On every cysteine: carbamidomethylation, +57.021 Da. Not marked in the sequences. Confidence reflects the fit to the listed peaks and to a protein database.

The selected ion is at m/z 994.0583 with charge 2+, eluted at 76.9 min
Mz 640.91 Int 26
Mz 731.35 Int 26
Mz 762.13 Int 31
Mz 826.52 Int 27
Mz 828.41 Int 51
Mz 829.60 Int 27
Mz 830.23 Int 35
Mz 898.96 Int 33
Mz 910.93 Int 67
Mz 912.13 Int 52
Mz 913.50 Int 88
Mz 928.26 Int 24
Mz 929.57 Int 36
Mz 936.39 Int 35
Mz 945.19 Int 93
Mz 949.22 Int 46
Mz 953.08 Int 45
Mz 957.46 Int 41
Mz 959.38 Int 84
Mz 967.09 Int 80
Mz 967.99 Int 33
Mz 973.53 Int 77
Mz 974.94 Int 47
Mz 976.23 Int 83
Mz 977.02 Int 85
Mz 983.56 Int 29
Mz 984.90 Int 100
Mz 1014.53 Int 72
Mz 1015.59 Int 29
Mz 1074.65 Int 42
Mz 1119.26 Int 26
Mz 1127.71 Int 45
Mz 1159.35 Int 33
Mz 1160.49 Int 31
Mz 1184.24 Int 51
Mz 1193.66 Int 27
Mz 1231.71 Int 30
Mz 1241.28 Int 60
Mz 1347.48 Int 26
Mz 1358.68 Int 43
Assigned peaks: 913.50 is y8 | 1014.53 is y9 | 1127.71 is y10 | 731.35 is b7 | 973.53 is b9 | 1074.65 is b10 | 984.90 is precursor-H2O++ | 1015.59 is y9 isotope
Top candidate: QFIAGLTELTPETVQVLK
Probability: 90%
Modifications: none
Chemical formula: C91H151N21O28
Theoretical neutral mass: 1986.1037 Da
Precursor error: -0.9 ppm
Bonds covered: 4 of 17
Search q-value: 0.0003

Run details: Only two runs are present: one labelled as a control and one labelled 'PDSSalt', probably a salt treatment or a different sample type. The sample was digested using trypsin. These are CID spectra. Fragment masses are of low resolution, good to about 0.5 m/z.